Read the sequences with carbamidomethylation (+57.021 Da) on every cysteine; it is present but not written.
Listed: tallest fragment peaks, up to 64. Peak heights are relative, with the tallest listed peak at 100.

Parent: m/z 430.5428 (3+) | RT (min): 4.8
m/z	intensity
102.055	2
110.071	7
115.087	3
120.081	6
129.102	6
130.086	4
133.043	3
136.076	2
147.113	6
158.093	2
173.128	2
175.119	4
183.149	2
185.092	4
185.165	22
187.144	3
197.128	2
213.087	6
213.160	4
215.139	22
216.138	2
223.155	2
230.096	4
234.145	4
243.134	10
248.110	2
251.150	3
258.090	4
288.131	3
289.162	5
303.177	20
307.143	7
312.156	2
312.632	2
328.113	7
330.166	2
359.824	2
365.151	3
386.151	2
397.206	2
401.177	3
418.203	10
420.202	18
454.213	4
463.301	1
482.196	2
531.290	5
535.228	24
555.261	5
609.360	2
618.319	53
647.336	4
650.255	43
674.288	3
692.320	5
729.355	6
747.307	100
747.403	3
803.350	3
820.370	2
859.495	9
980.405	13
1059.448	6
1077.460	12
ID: VLPCQHTFCK [99%]
PTMs: only the fixed ones
Formula: C56H88N16O15S2
Calculated mass: 1288.6056 Da
Precursor mass error: +0.7 ppm
Matched intensity: 22%
Backbone bonds with an ion: 8 of 9
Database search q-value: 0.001
Annotated peaks:
a2	185.165
y7	980.405
y8	1077.460
Imm-H	110.071
y2	307.143
y1	147.113
Imm-F	120.081
y1-18	129.102
y8-18	1059.448
y5	692.320
y4	555.261
b2	213.160
y1-17	130.086
y3	454.213
y6-17	803.350
Imm-C(cam)	133.043
y7-17^2+	482.196
int. PCQ	386.151
y6	820.370
y8^3+	359.824

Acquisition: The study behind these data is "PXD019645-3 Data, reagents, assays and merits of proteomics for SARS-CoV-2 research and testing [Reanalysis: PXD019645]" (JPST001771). Sample conditions: material: cells. Proteolysis was carried out with trypsin. Acquisition was done on Orbitrap Fusion Lumos.